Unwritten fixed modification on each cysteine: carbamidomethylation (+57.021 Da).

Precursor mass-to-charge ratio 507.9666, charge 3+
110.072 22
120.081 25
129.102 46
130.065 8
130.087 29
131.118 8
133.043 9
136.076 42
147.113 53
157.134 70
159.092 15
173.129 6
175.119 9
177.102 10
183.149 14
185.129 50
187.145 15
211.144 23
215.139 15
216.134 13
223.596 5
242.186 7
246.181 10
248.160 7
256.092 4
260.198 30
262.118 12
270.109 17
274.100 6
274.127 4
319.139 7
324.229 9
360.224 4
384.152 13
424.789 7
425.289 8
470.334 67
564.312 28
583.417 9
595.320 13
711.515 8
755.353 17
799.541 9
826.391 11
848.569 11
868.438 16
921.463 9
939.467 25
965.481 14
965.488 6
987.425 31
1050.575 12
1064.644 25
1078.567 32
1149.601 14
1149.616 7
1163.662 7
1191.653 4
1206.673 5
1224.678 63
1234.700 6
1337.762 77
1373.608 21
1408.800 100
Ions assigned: 147.113: y1 +K; 260.198: y2 +I; 187.145: y3++ +L; 470.334: y4 +P; 583.417: y5 +I; 711.515: y6 +K; 848.569: y7 +H; 424.789: y7++; 1064.644: y9 +SE; 1224.678: y10 +C; 1337.762: y11 +L; 1408.800: y12 +A; 185.129: b2 +IA; 939.467: b8; 1149.601: b10 +IP; 129.102: y1-H2O; 130.087: y1-NH3; 242.186: y2-H2O; 1206.673: y10-H2O; 921.463: b8-H2O; 157.134: a2; 183.149: int IP-CO; 211.144: int IP; 324.229: int IPL; 110.072: H immonium; 133.043: C(cam) immonium
Peptide: IALCSEHKIPLIK, probability 0.99
Theoretical neutral mass: 1520.8749 Da
Mass error: +2.0 ppm
Share of listed intensity explained: 62%
Backbone bonds with an ion: 11 of 12
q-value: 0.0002
Protein match: 40S ribosomal protein S12 (BJF96_g9969, A0A2J8D1Z1)

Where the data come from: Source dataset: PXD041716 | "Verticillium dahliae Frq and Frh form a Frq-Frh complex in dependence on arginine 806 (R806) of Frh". The material is from Verticillium dahliae JR2. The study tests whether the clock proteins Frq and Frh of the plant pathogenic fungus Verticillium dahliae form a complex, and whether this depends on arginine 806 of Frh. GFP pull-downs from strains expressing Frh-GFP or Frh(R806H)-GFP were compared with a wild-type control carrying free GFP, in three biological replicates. Experimental condition: strain: JR2; material: mycelium; medium: simulated xylem medium; time: 2 days; extract: GFP pull-down eluate. Proteins were subjected to digestion with trypsin. The spectra were recorded on Q Exactive HF. Processing: isotope clusters collapsed and converted to charge 1; other peaks left as measured.